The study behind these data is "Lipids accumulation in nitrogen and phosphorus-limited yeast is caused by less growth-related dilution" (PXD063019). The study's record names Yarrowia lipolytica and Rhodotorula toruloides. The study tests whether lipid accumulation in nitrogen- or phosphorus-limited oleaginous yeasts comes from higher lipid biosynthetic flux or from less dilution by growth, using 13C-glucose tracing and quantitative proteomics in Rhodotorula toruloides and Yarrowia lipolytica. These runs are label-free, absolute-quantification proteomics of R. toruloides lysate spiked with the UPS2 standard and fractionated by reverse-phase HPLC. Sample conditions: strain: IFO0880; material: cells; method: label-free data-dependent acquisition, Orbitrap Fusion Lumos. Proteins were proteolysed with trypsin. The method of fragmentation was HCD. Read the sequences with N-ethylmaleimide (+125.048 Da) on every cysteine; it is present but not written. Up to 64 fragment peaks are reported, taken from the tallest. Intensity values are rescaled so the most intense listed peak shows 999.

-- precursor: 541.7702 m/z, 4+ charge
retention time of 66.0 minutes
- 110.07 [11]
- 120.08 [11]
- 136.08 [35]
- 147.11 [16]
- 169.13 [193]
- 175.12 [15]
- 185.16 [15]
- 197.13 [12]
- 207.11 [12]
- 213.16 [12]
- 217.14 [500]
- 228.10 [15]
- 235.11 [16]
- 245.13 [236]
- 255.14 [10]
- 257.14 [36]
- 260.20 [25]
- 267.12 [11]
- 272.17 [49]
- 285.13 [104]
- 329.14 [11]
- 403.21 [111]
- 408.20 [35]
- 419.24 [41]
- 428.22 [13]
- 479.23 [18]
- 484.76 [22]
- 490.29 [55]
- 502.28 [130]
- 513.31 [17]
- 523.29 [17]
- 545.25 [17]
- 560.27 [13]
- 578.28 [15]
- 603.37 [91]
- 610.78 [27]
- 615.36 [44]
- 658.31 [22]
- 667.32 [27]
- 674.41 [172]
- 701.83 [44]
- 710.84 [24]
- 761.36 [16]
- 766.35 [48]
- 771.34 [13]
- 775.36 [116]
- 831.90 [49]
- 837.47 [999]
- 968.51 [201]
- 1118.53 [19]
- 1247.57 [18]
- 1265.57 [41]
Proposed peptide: HFPYPEPHQSLSELVMPR, very high
Theoretical neutral mass: 2163.0571 Da
Intensity explained: 25%
Bonds covered: 11 of 17
Order not fixed by the main ion series: H1-F2, P3-Y4, P5-E6, P7-S10
Matched peaks:
- 110.07 [11] = H immonium
- 120.08 [11] = F immonium
- 136.08 [35] = Y immonium
- 147.11 [16] = ?
- 169.13 [193] = ?
- 175.12 [15] = y1
- 185.16 [15] = ?
- 197.13 [12] = ?
- 207.11 [12] = ?
- 213.16 [12] = ?
- 217.14 [500] = ?
- 228.10 [15] = ?
- 235.11 [16] = ?
- 245.13 [236] = ?
- 255.14 [10] = y2-NH3
- 257.14 [36] = a2
- 260.20 [25] = ?
- 267.12 [11] = ?
- 272.17 [49] = y2
- 285.13 [104] = b2
- 329.14 [11] = ?
- 403.21 [111] = y3
- 408.20 [35] = ?
- 419.24 [41] = ?
- 428.22 [13] = ?
- 479.23 [18] = ?
- 484.76 [22] = ?
- 490.29 [55] = ?
- 502.28 [130] = y4
- 513.31 [17] = ?
- 523.29 [17] = ?
- 545.25 [17] = b4
- 560.27 [13] = ?
- 578.28 [15] = ?
- 603.37 [91] = ?
- 610.78 [27] = b10²⁺
- 615.36 [44] = y5
- 658.31 [22] = b11-H2O²⁺
- 667.32 [27] = b11²⁺
- 674.41 [172] = ?
- 701.83 [44] = b12-H2O²⁺
- 710.84 [24] = b12²⁺
- 761.36 [16] = ?
- 766.35 [48] = b13-H2O²⁺
- 771.34 [13] = b6
- 775.36 [116] = b13²⁺
- 831.90 [49] = b14²⁺
- 837.47 [999] = ?
- 968.51 [201] = ?
- 1118.53 [19] = ?
- 1247.57 [18] = ?
- 1265.57 [41] = ?
Likely co-fragmented peptide: IMYALTEIK, charge 2, m/z 541.30; its peaks: y1 147.11, b2 245.13, y2 260.20, b3 408.20, b4 479.23, y4 490.29, y5 603.37, y6 674.41, y7 837.47, y8 968.51